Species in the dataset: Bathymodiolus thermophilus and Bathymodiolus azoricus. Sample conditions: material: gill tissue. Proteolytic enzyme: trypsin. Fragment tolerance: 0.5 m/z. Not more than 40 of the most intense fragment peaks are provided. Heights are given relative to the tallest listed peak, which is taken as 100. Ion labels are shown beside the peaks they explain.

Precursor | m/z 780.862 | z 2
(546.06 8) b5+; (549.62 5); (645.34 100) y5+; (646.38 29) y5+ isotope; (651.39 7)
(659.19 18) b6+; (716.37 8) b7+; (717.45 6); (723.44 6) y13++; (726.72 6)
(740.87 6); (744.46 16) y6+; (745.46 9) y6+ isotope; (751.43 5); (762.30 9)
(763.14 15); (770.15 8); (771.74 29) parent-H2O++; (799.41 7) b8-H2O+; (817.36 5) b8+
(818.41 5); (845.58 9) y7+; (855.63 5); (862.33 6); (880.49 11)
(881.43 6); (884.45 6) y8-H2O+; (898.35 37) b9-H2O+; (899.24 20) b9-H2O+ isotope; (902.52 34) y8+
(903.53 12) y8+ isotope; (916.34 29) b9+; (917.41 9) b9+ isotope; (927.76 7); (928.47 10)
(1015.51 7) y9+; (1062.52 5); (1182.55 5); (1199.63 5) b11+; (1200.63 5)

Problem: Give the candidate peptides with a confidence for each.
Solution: DEGDELGTVPWSQK
P(correct): 0.99